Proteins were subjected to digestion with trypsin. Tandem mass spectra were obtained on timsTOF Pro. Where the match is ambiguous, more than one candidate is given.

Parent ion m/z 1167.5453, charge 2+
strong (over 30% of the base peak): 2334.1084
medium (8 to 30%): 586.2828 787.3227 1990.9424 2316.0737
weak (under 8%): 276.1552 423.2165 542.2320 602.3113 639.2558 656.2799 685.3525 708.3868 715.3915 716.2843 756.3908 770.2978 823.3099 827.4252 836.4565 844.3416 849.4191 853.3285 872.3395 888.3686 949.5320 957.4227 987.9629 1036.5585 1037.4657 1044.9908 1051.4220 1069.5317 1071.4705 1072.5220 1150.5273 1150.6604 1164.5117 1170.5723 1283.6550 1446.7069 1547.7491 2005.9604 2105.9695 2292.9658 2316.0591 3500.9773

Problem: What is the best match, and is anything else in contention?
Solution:
  DLDPTNMTYITNQAAVYFEK, 99%

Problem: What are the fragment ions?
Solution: 276.1552 y2, 423.2165 y3, 542.2320 b5, 586.2828 y4, 639.2558 b6-NH3, 656.2799 b6, 685.3525 y5, 756.3908 y6, 770.2978 b7-NH3, 787.3227 b7, 827.4252 y7, 888.3686 b8, 1044.9908 y18-NH3²⁺, 1051.4220 b9, 1069.5317 y9, 1164.5117 b10, 1170.5723 y10, 1283.6550 y11, 1446.7069 y12, 1547.7491 y13, 1990.9424 y17, 2105.9695 y18

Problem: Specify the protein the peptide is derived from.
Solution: Stress-induced-phosphoprotein 1 (STIP1, Q3ZBZ8), residues 253 to 272 (other genes whose proteins hold it: 1).

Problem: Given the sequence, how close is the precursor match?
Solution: The theoretical m/z is 1167.5516, which gives an error of -5.4 ppm.

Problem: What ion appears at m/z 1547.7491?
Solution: The peak at m/z 1547.7491 is assigned to y13, which represents the last 13 residues (TYITNQAAVYFEK), charge 1+.